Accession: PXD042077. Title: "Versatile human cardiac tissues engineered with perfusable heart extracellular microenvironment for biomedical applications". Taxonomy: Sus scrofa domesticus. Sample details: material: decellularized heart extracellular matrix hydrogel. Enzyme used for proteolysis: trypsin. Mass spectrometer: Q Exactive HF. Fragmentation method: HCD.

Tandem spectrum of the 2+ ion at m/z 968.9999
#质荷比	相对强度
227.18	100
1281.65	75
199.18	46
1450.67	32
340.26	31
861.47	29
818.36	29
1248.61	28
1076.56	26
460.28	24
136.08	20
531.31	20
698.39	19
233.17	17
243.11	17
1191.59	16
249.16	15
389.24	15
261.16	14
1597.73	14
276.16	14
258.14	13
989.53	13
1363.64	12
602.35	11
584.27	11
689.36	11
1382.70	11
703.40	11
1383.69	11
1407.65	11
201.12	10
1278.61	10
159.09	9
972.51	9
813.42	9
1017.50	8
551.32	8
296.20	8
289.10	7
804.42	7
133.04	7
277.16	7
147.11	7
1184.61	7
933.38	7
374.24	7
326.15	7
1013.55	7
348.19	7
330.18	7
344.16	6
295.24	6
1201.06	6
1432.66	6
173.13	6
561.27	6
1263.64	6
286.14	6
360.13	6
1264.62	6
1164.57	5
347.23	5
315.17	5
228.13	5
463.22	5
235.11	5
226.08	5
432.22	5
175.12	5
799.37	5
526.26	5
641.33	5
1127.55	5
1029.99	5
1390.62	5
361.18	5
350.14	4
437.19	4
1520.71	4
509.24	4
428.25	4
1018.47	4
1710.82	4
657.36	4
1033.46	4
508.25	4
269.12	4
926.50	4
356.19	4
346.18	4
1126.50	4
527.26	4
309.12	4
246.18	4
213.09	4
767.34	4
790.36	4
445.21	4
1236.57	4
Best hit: LLLFSDGN[Deamidated]SQGTTAAAIEK
Confidence: 99%
Mods: deamidation on N8; Elemental formula: C84H137N21O31; Mass error: +3.3 ppm; Intensity explained: 51%; Cleavages seen: 16 of 18; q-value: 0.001; Observed mass: 1935.985 Da
Ions assigned: 147.11 is y1 | 199.18 is a2 | 227.18 is b2 | 233.17 is LF-CO internal | 235.11 is FS internal | 258.14 is y2-H2O | 261.16 is LF internal | 276.16 is y2 | 315.17 is TAAA internal | 330.18 is LFS-H2O internal | 340.26 is b3 | 348.19 is LFS internal | 350.14 is FSD internal | 374.24 is LLF internal | 389.24 is y3 | 460.28 is y4 | 463.22 is LFSD internal | 531.31 is y5 | 602.35 is y6 | 703.40 is y7 | 790.36 is y16-H2O²⁺ | 799.37 is y16²⁺ | 861.47 is y9 | 972.51 is y10-NH3 | 989.53 is y10 | 1076.56 is y11 | 1191.59 is y12 | 1248.61 is y13 | 1363.64 is y14 | 1432.66 is y15-H2O | 1450.67 is y15 | 1597.73 is y16 | 1710.82 is y17